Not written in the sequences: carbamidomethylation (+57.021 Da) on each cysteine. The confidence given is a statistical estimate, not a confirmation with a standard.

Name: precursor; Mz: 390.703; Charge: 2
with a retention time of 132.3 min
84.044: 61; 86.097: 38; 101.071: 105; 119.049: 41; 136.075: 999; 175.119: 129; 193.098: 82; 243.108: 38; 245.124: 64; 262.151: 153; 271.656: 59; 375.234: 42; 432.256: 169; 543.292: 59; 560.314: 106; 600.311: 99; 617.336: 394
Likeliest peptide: YGQGISR (0.99)
Mods: none; Formula: C33H53N11O11; Explained intensity: 98%; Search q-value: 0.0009; Organism: Cupriavidus metallidurans; Precursor neutral mass: 779.391 Da; Cleavage: one end was not made by the enzyme; Order not shown by the fragments: none
Fragment ions:
immonium Q-NH3 84.044
immonium L/I 86.097
immonium Q 101.071
immonium Y 136.075
y1 175.119
a2 193.098
internal GQG 243.108
y2-NH3 245.124
y2 262.151
y5-H2O 2+ 271.656
y3 375.234
y4 432.256
y5-NH3 543.292
y5 560.314
y6-NH3 600.311
y6 617.336

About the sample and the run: The biological source of the sample is Cupriavidus metallidurans CH34. Sample details: medium: Tris-buffered mineral salt medium with sodium gluconate. Digested with trypsin. Tandem mass spectra were obtained on Orbitrap Exploris 480 by means of HCD fragmentation.